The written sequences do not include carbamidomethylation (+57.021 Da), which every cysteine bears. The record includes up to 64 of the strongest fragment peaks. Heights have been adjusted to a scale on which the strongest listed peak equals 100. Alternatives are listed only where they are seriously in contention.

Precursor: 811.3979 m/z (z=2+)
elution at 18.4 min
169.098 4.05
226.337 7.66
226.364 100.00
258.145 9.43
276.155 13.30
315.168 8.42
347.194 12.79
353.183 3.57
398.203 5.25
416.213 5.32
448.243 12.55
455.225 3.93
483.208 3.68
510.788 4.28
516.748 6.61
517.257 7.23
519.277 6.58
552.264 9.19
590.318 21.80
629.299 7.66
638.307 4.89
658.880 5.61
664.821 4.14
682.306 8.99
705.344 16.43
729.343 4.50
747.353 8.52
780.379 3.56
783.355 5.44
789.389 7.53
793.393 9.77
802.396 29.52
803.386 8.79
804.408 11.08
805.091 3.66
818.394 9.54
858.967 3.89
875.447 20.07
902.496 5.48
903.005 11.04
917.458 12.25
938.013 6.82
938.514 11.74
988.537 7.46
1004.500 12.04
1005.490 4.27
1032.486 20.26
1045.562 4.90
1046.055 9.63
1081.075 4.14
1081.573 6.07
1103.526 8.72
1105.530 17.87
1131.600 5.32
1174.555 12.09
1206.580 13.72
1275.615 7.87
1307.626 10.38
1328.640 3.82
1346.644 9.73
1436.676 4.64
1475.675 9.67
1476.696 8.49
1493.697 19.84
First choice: KGETTTEAVDAATAEK (0.99)
PTMs: none
Chemical formula: C66H112N18O29
Calculated mass: 1620.7843 Da
Bonds covered: 15 of 15
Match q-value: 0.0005
Taxon: Streptococcus sp.
Peptide ends: one end was not made by the enzyme
Stretches of unproven order: none
Peak identities:
y2: 276.155
y3: 347.194
y4: 448.243
y5: 519.277
y6: 590.318
y7: 705.344
y8: 804.408
y9: 875.447
y10: 1004.500
y11: 1105.530
y12: 1206.580
y13: 1307.626
y14: 1436.676
y15: 1493.697
b3: 315.168
b4: 416.213
b5: 517.257
b7: 747.353
b8: 818.394
b9: 917.458
b10: 1032.486
b10^2: 516.748
b11: 1103.526
b11^2: 552.264
b12: 1174.555
b13: 1275.615
b13^2: 638.307
b14: 1346.644
b15: 1475.675
y2-H2O: 258.145
y15-NH3: 1476.696
b2-NH3: 169.098
b4-H2O: 398.203
b7-H2O: 729.343
b13-H2O^2: 629.299
b14-H2O: 1328.640
b14-H2O^2: 664.821
prec-H2O^2: 802.396

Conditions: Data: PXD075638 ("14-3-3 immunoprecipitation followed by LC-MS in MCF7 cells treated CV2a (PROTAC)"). Biological source: Homo sapiens. Sample details: strain: MCF7; material: cells; extract: pan-14-3-3 immunoprecipitation. Protease used: trypsin. Fragmentation by HCD; spectra measured on Orbitrap Exploris 480.